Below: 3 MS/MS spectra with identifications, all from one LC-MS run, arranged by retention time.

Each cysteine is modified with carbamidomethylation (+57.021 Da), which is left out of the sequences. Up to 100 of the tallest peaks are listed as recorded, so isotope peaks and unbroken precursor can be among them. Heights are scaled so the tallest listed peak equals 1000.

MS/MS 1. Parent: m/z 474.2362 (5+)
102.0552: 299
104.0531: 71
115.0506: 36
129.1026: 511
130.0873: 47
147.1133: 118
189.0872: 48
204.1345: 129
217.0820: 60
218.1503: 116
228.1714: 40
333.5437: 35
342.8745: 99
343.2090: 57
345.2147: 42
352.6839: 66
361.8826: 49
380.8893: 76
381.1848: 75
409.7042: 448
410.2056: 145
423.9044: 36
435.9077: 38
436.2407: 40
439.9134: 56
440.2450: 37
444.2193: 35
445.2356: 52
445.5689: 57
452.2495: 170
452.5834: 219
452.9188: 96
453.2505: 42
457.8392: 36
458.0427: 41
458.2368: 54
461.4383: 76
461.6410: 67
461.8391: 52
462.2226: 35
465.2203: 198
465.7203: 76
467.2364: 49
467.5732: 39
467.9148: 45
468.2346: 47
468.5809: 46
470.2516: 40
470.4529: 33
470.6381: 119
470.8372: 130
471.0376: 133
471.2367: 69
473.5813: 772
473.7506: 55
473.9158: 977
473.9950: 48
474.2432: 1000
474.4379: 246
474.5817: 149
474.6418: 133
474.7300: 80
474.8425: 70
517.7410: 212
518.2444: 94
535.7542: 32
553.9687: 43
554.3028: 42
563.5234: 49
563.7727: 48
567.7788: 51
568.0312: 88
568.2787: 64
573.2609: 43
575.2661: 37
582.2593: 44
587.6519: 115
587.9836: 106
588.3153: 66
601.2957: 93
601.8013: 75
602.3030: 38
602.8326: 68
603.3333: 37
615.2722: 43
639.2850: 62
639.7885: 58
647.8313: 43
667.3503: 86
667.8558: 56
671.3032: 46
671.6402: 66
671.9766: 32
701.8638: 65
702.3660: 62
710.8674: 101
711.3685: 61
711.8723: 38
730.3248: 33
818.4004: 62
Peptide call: VKKPFKNTM[Oxidation]GGESEGGGGKEEGK
Match probability: 99%
Molecular formula: C99H163N29O36S
Monoisotopic mass: 2366.1536 Da
Share of listed intensity explained: 40%
Matched peaks: 147.1133 [y1], 204.1345 [y2], 462.2226 [y4], 352.6839 [y7++], 818.4004 [y9], 409.7042 [y9++], 517.7410 [y11++], 582.2593 [y12++], 639.2850 [y14++], 671.3032 [y20+++], 228.1714 [b2], 602.8326 [b11++], 667.3503 [b12++], 445.2356 [b12+++], 710.8674 [b13++], 129.1026 [y1-H2O], 130.0873 [y1-NH3], 465.2203 [y10-H2O++], 573.2609 [y12-H2O++], 701.8638 [b13-H2O++], 461.4383 [p-CH4SO^5], 470.6381 [p-H2O^5], 470.8372 [p-NH3^5], 588.3153 [internal PFKNT], 102.0552 [imm. E], 104.0531 [imm. M], 410.2056 [y9++ isotope], 445.5689 [b12+++ isotope], 461.6410 [p-CH4SO^5 isotope], 461.8391 [p-CH4SO^5 2nd isotope], 465.7203 [y10-H2O++ isotope], 471.0376 [p-NH3^5 isotope], 471.2367 [p-NH3^5 2nd isotope], 518.2444 [y11++ isotope], 603.3333 [b11++ isotope], 639.7885 [y14++ isotope], 667.8558 [b12++ isotope], 671.6402 [y20+++ isotope], 671.9766 [y20+++ 2nd isotope], 702.3660 [b13-H2O++ isotope], 711.3685 [b13++ isotope], 711.8723 [b13++ 2nd isotope]

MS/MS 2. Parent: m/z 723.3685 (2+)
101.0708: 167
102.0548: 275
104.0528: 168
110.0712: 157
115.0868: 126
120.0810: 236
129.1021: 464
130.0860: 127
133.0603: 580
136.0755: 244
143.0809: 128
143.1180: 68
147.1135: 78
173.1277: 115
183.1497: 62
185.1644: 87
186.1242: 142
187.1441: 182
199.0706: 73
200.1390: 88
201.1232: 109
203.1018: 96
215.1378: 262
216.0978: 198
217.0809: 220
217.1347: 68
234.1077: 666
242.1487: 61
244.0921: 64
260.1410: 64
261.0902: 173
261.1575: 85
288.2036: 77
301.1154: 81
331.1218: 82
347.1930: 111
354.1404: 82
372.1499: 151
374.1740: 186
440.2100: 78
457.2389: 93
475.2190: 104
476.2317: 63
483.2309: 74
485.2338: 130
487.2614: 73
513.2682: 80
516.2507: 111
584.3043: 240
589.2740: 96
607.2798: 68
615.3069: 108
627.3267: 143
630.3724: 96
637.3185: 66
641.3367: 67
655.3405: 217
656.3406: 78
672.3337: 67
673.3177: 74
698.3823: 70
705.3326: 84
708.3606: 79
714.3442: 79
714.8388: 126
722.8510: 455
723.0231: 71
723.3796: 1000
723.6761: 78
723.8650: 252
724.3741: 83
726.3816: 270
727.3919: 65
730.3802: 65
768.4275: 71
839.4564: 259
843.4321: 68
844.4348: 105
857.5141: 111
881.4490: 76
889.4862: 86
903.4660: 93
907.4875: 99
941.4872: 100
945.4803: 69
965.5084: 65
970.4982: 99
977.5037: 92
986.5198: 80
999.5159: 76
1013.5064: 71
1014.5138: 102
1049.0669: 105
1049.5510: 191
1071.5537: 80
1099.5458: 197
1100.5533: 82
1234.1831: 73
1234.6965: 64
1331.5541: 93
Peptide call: AAGGDIVAAIMELTN
Match probability: 99%
Molecular formula: C61H104N16O22S
Monoisotopic mass: 1444.7232 Da
Share of listed intensity explained: 39%
Matched peaks: 133.0603 [y1], 234.1077 [y2], 347.1930 [y3], 476.2317 [y4], 607.2798 [y5], 143.0809 [b2], 372.1499 [b5], 485.2338 [b6], 584.3043 [b7], 655.3405 [b8], 726.3816 [b9], 839.4564 [b10], 970.4982 [b11], 1099.5458 [b12], 216.0978 [y2-H2O], 217.0809 [y2-NH3], 589.2740 [y5-H2O], 844.4348 [y8-H2O], 354.1404 [b5-H2O], 637.3185 [b8-H2O], 708.3606 [b9-H2O], 115.0868 [a2], 457.2389 [a6], 698.3823 [a9], 1071.5537 [a12], 242.1487 [internal VAA], 301.1154 [internal AGGD], 374.1740 [internal IME], 475.2190 [internal MELT], 102.0548 [imm. E], 104.0528 [imm. M], 656.3406 [b8 isotope], 1100.5533 [b12 isotope]

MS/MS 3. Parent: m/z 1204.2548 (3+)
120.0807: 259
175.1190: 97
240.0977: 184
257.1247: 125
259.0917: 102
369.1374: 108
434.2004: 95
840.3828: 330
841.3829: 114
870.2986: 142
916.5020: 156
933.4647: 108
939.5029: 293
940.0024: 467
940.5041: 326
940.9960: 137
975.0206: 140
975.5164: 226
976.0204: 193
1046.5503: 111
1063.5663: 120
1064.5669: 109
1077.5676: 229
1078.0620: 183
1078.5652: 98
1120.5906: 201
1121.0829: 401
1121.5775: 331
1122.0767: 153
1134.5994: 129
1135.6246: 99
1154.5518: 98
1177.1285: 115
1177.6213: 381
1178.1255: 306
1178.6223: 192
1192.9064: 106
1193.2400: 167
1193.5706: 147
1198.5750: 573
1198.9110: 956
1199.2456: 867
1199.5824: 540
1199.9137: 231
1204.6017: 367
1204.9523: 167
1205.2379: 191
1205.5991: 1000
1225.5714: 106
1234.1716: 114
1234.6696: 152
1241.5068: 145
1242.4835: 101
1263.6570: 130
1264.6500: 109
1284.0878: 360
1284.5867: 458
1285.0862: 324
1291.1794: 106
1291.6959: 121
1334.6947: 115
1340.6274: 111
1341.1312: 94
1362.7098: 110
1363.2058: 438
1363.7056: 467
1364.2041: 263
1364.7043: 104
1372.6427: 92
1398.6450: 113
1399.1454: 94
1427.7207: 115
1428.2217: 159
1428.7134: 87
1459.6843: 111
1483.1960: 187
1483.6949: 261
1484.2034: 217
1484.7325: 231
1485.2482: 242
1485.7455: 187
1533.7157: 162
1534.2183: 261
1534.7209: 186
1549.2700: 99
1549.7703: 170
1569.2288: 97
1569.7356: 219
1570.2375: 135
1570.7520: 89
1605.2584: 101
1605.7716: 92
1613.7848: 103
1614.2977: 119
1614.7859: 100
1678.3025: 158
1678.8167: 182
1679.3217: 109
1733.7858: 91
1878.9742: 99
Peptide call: QQEEENEGSNILSGFAPEFLKEAFGVNMQIVR
Match probability: 99%
Molecular formula: C158H244N42O53S
Monoisotopic mass: 3609.7410 Da
Share of listed intensity explained: 41%
Matched peaks: 175.1190 [y1], 916.5020 [y8], 1063.5663 [y9], 1134.5994 [y10], 1263.6570 [y11], 939.5029 [y16++], 975.0206 [y17++], 1120.5906 [y20++], 1177.1285 [y21++], 1362.7098 [y25++], 257.1247 [b2], 1733.7858 [b16], 1483.1960 [b27++], 1046.5503 [y9-NH3], 240.0977 [b2-NH3], 369.1374 [b3-NH3], 870.2986 [b7-NH3], 1241.5068 [b11-NH3], 1198.5750 [p-NH3+++], 120.0807 [imm. F], 940.0024 [y16++ isotope], 940.5041 [y16++ 2nd isotope], 975.5164 [y17++ isotope], 976.0204 [y17++ 2nd isotope], 1064.5669 [y9 isotope], 1121.0829 [y20++ isotope], 1121.5775 [y20++ 2nd isotope], 1122.0767 [y20++ 3rd isotope], 1198.9110 [p-NH3+++ isotope], 1199.2456 [p-NH3+++ 2nd isotope], 1199.5824 [p-NH3+++ 3rd isotope], 1264.6500 [y11 isotope], 1483.6949 [b27++ isotope], 1484.2034 [b27++ 2nd isotope]

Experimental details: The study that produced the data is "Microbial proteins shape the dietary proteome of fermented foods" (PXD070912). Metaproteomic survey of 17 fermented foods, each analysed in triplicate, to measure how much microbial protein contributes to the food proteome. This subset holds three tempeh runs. Sample details: material: tempeh; extract: SDS lysate, S-Trap tryptic peptides. Cleaved with trypsin. Note that the data were acquired on Orbitrap Exploris 480 with HCD fragmentation.